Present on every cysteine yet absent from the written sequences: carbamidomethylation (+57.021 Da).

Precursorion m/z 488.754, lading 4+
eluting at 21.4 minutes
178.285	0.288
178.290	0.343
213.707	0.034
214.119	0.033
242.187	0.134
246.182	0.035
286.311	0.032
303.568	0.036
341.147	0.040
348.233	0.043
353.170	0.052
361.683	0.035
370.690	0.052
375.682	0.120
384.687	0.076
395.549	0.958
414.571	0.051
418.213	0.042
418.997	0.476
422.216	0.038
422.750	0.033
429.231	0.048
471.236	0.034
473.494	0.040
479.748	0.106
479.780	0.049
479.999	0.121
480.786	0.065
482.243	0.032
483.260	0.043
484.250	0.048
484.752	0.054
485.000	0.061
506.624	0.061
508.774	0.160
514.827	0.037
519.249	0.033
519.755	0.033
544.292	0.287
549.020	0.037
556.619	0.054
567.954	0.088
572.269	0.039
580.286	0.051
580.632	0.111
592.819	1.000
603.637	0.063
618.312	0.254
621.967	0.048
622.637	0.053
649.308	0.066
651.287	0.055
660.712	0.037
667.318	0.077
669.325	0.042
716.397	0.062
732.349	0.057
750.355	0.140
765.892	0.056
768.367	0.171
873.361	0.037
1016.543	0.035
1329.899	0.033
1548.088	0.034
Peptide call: VNAHGTSTPAGDKAEAQAVK - near certain
Theoretical neutral mass: 1950.9759 Da | Share of listed intensity explained: 55% | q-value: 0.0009 | Protein match: 3-oxoacyl-[acyl-carrier-protein] synthase 2 (fabF, P0AAI7) | Protein positions: 301-320 | Taxon: Escherichia coli | Neutral mass: 1950.987 Da
What each peak is: y12++ (592.82), y12+++ (395.55), y11++ (544.29), y19+++ (618.31), b8 (768.37), y10++ (508.77), b8-H2O (750.36), b8-H2O++ (375.68), b7 (667.32), b8++ (384.69), b7-H2O (649.31), y7 (716.40), y16++ (765.89), y17+++ (556.62), b6 (580.29), y13+++ (429.23), p-H2O++++ (484.25), int(PAGD) (341.15), b4 (422.22), y2 (246.18), y10 (1016.54), y8++ (422.75), b2 (214.12)

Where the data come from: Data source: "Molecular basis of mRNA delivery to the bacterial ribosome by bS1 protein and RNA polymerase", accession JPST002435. Sample source (organism): Escherichia coli. Experimental condition: fraction: peptide SEC fraction 10. Enzyme: trypsin. For these measurements the instrument was Orbitrap Fusion Lumos and fragmentation was done by HCD.